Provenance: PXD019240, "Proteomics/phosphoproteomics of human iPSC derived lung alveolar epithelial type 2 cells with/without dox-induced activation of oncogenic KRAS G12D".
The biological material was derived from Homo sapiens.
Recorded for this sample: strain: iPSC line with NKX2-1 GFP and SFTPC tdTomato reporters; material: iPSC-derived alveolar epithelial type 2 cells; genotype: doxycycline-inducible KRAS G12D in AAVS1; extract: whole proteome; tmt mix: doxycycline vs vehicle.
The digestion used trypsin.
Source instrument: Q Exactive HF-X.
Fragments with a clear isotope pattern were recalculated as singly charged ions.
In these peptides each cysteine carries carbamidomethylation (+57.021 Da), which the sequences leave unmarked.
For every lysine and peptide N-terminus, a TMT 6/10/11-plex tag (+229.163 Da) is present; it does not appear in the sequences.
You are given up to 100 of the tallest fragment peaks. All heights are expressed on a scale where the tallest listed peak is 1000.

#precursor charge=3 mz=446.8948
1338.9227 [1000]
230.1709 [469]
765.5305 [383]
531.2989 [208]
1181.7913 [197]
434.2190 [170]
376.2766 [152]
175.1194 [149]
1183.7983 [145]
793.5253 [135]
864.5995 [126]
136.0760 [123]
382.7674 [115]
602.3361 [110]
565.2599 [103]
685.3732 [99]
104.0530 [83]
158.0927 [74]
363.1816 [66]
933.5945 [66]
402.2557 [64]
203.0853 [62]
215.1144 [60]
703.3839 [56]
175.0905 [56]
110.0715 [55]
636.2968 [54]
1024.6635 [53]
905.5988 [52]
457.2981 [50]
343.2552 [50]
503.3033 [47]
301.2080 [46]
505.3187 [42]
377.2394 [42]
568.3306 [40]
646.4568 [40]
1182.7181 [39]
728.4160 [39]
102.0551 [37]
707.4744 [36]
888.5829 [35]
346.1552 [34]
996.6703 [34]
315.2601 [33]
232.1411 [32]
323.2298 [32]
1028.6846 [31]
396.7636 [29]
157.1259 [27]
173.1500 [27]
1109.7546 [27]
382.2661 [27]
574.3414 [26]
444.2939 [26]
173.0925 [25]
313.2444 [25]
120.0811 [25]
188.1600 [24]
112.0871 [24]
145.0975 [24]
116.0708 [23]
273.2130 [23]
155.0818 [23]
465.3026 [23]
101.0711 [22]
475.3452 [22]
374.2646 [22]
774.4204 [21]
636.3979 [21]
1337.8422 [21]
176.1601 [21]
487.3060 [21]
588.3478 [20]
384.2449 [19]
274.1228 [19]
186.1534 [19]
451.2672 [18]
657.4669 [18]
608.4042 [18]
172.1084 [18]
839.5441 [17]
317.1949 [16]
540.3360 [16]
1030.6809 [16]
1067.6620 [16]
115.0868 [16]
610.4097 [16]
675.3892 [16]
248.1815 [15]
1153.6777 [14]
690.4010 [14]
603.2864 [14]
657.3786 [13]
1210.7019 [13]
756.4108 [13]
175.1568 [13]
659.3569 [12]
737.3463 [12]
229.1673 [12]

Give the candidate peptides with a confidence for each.
ATEATAMAMGR
Reliability: 99%

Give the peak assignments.
175.1194,y1
232.1411,y2
363.1816,y3
434.2190,y4
565.2599,y5
636.2968,y6
737.3463,y7
301.2080,b1
402.2557,b2
531.2989,b3
602.3361,b4
703.3839,b5
774.4204,b6
158.0927,y1-NH3
215.1144,y2-NH3
346.1552,y3-NH3
384.2449,b2-H2O
685.3732,b5-H2O
756.4108,b6-H2O
273.2130,a1
374.2646,a2
503.3033,a3
574.3414,a4
675.3892,a5
274.1228,internal AMA
102.0551,imm. E
104.0530,imm. M
112.0871,imm. R-NH3
230.1709,cleaved tag

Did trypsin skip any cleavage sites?
None.

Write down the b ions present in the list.
b1, b2, b3, b4, b5 and b6.

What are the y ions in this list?
y1, y2, y3, y4, y5, y6 and y7.

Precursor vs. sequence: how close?
Expected m/z 446.8951; deviation -0.7 ppm.